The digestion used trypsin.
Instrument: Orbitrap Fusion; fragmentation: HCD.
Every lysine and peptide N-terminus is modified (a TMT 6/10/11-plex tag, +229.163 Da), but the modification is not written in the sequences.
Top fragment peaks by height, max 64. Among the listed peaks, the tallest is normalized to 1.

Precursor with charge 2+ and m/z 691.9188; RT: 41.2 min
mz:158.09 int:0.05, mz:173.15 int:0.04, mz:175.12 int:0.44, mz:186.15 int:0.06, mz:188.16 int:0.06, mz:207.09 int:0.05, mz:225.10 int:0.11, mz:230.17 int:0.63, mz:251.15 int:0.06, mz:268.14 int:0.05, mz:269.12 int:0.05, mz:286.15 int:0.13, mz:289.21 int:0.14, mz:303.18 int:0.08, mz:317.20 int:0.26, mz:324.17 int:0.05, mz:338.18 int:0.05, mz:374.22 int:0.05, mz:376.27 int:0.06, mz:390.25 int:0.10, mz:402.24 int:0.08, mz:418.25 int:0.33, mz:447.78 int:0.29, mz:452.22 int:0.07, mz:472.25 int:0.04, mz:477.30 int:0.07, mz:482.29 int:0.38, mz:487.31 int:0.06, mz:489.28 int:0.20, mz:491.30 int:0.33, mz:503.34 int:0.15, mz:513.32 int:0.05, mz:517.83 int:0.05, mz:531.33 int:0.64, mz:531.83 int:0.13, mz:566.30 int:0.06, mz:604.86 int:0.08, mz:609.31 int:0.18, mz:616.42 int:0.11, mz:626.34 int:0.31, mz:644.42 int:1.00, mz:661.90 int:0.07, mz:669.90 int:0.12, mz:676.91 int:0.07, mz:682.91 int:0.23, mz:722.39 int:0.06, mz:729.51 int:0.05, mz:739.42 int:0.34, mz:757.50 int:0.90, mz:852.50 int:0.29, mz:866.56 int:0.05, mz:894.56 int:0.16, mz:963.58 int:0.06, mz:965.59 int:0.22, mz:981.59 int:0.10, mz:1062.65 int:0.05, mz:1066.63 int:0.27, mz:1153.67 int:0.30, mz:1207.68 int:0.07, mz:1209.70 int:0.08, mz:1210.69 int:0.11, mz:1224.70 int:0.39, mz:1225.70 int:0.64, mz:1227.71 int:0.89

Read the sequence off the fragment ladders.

Neutral precursor mass: 1381.823 Da, from m/z 691.9188 at charge 2+.

y series, read from the C-terminus, beginning at water plus a proton (19.018):
y1 175.12: +156.10 = R
y2 303.18: +128.06 = Q
y3 402.24: +99.06 = V
y4 489.28: +87.04 = S
y5 626.34: +137.06 = H
y6 739.42: +113.08 = L/I
y7 852.50: +113.08 = L/I
y8 965.59: +113.09 = L/I
y9 1066.63: +101.04 = T
Remainder from the last y ion to MH+: 316.20 = S with the terminal +229.16

b series, N-terminal end first, starting from the mass of a proton (1.007):
b1 317.20: +316.19 = S with the terminal +229.16
b2 418.25: +101.05 = T
b3 531.33: +113.08 = L/I
b4 644.42: +113.09 = L/I
b5 757.50: +113.08 = L/I
b6 894.56: +137.06 = H
b7 981.59: +87.03 = S
(MH+ - H2O) less the final b ion: 383.23 = residues not identified by this step

The matched sequence, STLIIHSVQR, has a theoretical mass of 1381.824 Da. The steps do not tell L from I, so the letters chosen there are not shown by the ladders.

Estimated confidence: 99%
Peak annotations: 175.12 is y(1) | 303.18 is y(2) | 402.24 is y(3) | 489.28 is y(4) | 626.34 is y(5) | 739.42 is y(6) | 852.50 is y(7) | 965.59 is y(8) | 1066.63 is y(9) | 317.20 is b(1) | 418.25 is b(2) | 531.33 is b(3) | 644.42 is b(4) | 757.50 is b(5) | 894.56 is b(6) | 447.78 is b(6)^2 | 981.59 is b(7) | 491.30 is b(7)^2 | 604.86 is b(9)^2 | 158.09 is y(1)-NH3 | 286.15 is y(2)-NH3 | 472.25 is y(4)-NH3 | 609.31 is y(5)-NH3 | 722.39 is y(6)-NH3 | 513.32 is b(3)-H2O | 963.58 is b(7)-H2O | 482.29 is b(7)-H2O^2 | 1062.65 is b(8)-H2O | 531.83 is b(8)-H2O^2 | 289.21 is a(1) | 390.25 is a(2) | 503.34 is a(3) | 616.42 is a(4) | 729.51 is a(5) | 866.56 is a(6) | 682.91 is parent-H2O^2 | 207.09 is internal HS-H2O | 225.10 is internal HS | 251.15 is internal IH | 324.17 is internal HSV | 338.18 is internal IHS | 452.22 is internal HSVQ | 230.17 is whole tag